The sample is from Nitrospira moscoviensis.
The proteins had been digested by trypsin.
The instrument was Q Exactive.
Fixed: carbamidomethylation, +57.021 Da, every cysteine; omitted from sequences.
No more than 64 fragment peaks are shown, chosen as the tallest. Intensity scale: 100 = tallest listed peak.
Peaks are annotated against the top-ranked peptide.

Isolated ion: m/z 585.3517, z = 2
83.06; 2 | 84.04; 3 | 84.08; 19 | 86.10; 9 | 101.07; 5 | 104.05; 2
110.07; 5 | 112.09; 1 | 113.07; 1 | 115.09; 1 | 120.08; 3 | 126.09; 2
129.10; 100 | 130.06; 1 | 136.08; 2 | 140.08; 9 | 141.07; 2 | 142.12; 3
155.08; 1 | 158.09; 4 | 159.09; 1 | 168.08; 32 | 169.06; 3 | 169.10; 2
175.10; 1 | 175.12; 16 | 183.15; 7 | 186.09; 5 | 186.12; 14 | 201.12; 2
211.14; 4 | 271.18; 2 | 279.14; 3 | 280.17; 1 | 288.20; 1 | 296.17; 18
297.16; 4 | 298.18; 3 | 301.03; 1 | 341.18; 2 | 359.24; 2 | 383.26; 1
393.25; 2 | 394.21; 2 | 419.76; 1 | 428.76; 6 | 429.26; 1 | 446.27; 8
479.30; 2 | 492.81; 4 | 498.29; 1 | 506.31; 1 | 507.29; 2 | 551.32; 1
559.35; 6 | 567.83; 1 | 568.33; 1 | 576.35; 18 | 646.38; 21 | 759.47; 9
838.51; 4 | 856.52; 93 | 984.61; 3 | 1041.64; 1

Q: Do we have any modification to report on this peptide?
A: No, none to report.

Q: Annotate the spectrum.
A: immonium Q-NH3 = 84.04 | immonium K-NH3 = 84.08 | immonium L/I = 86.10 | a1 = 101.07 | immonium R-NH3 = 112.09 | a2 = 158.09 | b2-H2O = 168.08 | b2-NH3 = 169.06 | y1 = 175.12 | int PL-CO = 183.15 | b2 = 186.09 | int GK = 186.12 | int LS = 201.12 | int PL = 211.14 | y2-NH3 = 271.18 | int PLS-H2O = 280.17 | y2 = 288.20 | b3-H2O = 296.17 | b3-NH3 = 297.16 | int PLS = 298.18 | y3 = 359.24 | b4-NH3 = 394.21 | y8-H2O++ = 419.76 | y8++ = 428.76 | y4 = 446.27 | y9++ = 492.81 | b10++ = 498.29 | b5-H2O = 506.31 | b5-NH3 = 507.29 | y5 = 559.35 | parent-H2O++ = 576.35 | y6 = 646.38 | y7 = 759.47 | y8-H2O = 838.51 | y8 = 856.52 | y9 = 984.61 | y10 = 1041.64

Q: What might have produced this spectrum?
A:
  QGKPLSISALR (99%)